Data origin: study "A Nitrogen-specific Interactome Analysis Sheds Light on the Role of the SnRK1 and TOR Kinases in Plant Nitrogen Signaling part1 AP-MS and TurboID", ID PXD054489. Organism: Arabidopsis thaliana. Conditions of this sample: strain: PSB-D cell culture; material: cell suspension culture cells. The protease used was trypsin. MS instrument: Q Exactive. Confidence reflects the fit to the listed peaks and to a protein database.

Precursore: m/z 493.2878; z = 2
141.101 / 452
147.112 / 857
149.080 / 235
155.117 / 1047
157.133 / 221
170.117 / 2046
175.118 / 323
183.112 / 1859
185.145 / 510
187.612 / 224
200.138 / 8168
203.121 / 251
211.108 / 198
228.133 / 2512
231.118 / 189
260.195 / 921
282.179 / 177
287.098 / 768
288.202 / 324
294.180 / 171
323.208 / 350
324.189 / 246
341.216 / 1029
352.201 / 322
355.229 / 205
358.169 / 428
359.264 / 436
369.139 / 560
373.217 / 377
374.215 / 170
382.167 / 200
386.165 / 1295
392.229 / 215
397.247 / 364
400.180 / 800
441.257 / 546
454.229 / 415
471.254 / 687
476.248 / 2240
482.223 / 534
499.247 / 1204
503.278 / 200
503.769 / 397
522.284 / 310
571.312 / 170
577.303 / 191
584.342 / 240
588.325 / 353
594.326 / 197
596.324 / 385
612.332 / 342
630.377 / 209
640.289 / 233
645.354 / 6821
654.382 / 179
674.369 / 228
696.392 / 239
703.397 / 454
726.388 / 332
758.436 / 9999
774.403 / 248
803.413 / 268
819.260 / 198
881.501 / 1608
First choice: NLLGNDVIK
Match probability: 0.99
Order not shown by the fragments: N1-L2, G4-D6
Interpreted peaks: y_1 (147.11), y_2 (260.20), y_3 (359.26), y_6 (645.35), y_7 (758.44), b_2 (228.13), b_3 (341.22), b_2-NH3 (211.11), b_3-H2O (323.21), b_3-NH3 (324.19), a_2 (200.14), GND internal (287.10), GNDV internal (386.17), LGND internal (400.18)